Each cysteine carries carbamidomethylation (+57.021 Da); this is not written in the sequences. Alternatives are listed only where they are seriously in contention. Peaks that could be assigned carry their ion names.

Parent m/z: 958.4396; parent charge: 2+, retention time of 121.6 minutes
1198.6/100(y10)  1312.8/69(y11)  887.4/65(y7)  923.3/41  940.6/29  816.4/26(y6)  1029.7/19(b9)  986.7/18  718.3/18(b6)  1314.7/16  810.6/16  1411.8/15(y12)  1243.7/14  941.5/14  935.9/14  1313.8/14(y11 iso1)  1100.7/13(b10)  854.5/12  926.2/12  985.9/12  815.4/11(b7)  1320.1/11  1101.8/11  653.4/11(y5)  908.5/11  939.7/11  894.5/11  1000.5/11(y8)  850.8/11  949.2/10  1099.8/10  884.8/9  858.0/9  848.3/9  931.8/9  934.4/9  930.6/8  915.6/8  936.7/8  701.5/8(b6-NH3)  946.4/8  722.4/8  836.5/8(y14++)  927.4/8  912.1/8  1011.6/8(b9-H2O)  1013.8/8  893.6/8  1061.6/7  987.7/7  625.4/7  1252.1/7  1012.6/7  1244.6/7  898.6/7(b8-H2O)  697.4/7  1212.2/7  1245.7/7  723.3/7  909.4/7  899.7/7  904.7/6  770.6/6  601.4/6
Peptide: IMMEVNPTIAYTMMDR, 99%
Monoisotopic mass: 1914.8712 Da
Explained intensity: 44%
Bonds covered: 9 of 15
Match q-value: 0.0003
Measured neutral mass: 1914.865 Da

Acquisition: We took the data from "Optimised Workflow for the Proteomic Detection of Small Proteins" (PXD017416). The biological material was derived from Bacillus subtilis subsp. subtilis str. 168. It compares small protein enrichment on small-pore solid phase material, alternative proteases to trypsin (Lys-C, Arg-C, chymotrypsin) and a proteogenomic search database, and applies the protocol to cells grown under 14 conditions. Sample conditions: strain: 168 trp+; material: cells; extract: trypsin digest; method: LTQ Orbitrap Elite, CID. Proteins were proteolysed with trypsin. For these spectra the fragmentation method was CID. Fragments were measured at unit resolution, so match them within 0.5 m/z.